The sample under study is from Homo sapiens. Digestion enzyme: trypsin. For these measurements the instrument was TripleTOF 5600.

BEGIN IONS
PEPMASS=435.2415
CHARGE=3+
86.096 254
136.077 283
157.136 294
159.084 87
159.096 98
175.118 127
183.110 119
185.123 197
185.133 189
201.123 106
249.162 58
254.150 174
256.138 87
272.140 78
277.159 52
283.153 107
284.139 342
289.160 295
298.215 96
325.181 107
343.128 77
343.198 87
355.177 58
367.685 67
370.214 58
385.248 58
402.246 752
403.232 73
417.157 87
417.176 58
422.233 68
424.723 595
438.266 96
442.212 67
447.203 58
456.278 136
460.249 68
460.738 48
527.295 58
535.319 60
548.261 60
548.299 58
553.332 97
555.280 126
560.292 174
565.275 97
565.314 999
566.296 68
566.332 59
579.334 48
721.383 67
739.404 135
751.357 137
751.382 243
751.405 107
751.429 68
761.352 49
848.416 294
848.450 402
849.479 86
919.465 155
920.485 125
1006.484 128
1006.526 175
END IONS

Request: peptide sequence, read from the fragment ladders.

Precursor: m/z 435.2415; charge: 3+; neutral mass: 1302.703 Da.

Reading the y ions from the C-terminus, with water plus a proton (19.018) as the start:
y1 175.118: +156.100 = R
y2 289.160: +114.042 = N
y3 402.246: +113.086 = L/I
y4 565.314: +163.068 = Y
y5 751.382: +186.068 = W
y6 848.450: +97.068 = P
y8 1006.526: +158.076 = possibly A + S, or G + T
Whole peptide (MH+) minus the last y ion: 297.18 = a gap, not read here

Take a proton (1.007) as the start and read the b series from the N-terminus:
b 298.215: +297.208 = a gap, not read here
b 385.248: +87.033 = S
b 456.278: +71.030 = A
b 553.332: +97.054 = P
b 739.404: +186.072 = W

So far the sequence reads {297.208}SAPWYLNR, with masses in place of the unread parts. Leu and Ile weigh the same, so both are written L.

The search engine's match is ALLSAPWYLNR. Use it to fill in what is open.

The gap of 297.208 is ALL, calculated 297.205.
The peptide's calculated mass is 1302.708 Da.

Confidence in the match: high, 99%
Peak labels:
- y4+, 565.314
- y3+, 402.246
- y6++, 424.723
- y6+, 848.450
- internal PW, 284.139
- y2+, 289.160
- a2+, 157.136
- imm. Y, 136.077
- imm. L/I, 86.096
- y5+, 751.382
- y8+, 1006.526
- y9++, 560.292
- y7+, 919.465
- b5+, 456.278
- b7+, 739.404
- y1+, 175.118
- y4++, 283.153
- internal LS, 201.123
- b6+, 553.332
- b3+, 298.215
- b5-H2O+, 438.266
- y2-NH3+, 272.140
- y7++, 460.249
- y5-NH3++, 367.685
- b6-H2O+, 535.319
- internal APW, 355.177
- b4+, 385.248
- internal PWY, 447.203